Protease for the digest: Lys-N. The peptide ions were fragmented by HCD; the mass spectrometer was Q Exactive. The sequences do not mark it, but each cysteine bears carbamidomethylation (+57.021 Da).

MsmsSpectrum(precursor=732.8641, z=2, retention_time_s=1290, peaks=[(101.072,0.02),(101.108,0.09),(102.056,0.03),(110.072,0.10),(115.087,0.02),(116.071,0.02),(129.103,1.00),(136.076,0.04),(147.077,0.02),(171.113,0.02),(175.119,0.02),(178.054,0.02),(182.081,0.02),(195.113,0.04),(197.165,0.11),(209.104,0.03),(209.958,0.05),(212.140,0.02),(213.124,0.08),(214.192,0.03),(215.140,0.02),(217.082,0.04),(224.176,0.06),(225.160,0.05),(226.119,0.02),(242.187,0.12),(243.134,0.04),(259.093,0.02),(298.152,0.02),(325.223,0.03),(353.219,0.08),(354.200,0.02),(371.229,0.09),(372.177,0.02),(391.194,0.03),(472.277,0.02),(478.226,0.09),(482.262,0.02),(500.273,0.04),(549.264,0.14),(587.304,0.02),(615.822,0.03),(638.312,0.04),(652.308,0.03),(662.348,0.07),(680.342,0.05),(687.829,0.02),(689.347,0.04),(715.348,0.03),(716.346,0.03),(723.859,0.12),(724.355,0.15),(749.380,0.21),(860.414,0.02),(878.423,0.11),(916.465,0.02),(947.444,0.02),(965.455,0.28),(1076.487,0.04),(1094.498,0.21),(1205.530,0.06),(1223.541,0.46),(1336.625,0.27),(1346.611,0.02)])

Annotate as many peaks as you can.
391.194 → y3 +RES
478.226 → y4 +S
549.264 → y5 +A
662.348 → y6 +L
749.380 → y7 +S
878.423 → y8 +E
965.455 → y9 +S
1094.498 → y10 +E
1223.541 → y11 +E
1336.625 → y12 +L
242.187 → b2 +KL
371.229 → b3 +E
500.273 → b4 +E
587.304 → b5 +S
716.346 → b6 +E
916.465 → b8 +SL
615.822 → b11++ +ASR
680.342 → b12++ +E
217.082 → y2-H2O
860.414 → y8-H2O
947.444 → y9-H2O
1076.487 → y10-H2O
1205.530 → y11-H2O
224.176 → b2-H2O
225.160 → b2-NH3
353.219 → b3-H2O
354.200 → b3-NH3
482.262 → b4-H2O
101.108 → a1
214.192 → a2
472.277 → a4
723.859 → parent-H2O++
724.355 → parent-NH3++
215.140 → int. LE-CO
243.134 → int. LE
259.093 → int. EE
372.177 → int. LEE
102.056 → E immonium

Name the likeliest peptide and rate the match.
#1 KLEESESLASRES	99%